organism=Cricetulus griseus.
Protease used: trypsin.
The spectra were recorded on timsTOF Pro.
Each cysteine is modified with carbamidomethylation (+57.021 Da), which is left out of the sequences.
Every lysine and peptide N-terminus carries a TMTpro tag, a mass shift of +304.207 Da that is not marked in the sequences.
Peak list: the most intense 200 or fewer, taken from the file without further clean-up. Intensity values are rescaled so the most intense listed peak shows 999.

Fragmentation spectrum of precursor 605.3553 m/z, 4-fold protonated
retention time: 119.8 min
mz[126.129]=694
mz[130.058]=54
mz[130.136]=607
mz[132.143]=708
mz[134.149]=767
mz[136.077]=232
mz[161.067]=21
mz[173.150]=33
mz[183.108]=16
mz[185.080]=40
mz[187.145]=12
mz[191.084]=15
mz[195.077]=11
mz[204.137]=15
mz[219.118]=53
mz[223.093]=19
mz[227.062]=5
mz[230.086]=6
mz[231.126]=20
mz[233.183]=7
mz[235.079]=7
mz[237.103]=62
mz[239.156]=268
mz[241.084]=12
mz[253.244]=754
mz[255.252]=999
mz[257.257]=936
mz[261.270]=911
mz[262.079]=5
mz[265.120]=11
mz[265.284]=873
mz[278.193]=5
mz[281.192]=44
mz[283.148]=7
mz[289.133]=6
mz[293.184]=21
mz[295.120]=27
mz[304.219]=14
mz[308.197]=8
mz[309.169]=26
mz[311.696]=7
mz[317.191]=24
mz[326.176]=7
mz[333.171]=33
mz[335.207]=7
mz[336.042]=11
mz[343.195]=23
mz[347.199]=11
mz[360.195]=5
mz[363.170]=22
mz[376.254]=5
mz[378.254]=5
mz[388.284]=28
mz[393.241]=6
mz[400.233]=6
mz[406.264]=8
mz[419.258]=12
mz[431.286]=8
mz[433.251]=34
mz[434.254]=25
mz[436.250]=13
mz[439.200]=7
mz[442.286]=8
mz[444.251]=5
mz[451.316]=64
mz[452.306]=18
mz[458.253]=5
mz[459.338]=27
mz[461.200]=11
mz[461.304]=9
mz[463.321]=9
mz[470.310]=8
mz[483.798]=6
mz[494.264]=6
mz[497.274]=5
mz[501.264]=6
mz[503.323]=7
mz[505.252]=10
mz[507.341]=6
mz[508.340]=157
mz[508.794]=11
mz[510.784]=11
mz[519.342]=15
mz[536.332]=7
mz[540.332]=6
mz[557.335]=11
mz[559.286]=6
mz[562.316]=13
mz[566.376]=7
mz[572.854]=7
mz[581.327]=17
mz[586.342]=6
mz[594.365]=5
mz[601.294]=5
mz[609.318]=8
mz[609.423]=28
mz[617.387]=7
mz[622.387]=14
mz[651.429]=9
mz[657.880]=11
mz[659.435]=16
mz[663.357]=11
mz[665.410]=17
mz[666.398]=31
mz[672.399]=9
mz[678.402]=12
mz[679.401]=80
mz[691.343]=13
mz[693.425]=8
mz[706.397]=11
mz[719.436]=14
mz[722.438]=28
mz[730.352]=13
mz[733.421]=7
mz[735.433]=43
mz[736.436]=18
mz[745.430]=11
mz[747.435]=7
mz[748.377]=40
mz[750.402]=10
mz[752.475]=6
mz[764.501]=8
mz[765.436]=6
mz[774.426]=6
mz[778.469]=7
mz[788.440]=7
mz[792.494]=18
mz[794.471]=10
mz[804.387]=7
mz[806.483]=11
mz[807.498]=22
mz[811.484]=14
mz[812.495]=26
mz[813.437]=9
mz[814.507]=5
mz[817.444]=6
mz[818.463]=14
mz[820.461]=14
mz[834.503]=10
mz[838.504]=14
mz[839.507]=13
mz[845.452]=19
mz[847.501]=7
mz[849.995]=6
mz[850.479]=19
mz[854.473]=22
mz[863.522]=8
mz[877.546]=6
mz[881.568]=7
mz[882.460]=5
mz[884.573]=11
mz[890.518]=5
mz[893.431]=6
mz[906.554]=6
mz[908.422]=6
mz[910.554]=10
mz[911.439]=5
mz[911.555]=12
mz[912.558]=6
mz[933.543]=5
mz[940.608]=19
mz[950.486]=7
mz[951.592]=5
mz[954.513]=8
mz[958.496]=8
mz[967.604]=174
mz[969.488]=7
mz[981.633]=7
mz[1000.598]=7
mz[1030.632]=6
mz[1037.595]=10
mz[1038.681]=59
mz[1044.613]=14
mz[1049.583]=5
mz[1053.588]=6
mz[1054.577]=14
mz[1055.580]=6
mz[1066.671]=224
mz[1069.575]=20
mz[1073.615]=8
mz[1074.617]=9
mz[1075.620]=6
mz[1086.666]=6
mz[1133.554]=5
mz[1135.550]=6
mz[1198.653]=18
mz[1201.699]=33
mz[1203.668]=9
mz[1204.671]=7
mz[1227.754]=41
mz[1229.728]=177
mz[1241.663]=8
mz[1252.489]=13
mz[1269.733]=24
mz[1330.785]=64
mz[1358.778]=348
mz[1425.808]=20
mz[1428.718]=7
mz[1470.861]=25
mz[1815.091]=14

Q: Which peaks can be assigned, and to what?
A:
451.316 y1
508.340 y2
719.436 y4
406.264 b1
967.604 b3
1066.671 b4
1229.728 b5
1358.778 b6
1038.681 a4
1330.785 a6
136.077 imm Y
126.129 reporter
130.136 reporter
132.143 reporter
134.149 reporter

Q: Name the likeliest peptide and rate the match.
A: TKEVYELLDNPGK (confident, 99%)

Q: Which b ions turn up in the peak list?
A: b1, b3, b4, b5 and b6.

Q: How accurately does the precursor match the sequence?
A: Against the calculated m/z of 605.3570, the error is -2.8 ppm.

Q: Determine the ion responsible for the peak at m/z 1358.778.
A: Peak at m/z 1358.778, assigned b6: the first 6 residues (TKEVYE), charge 1+.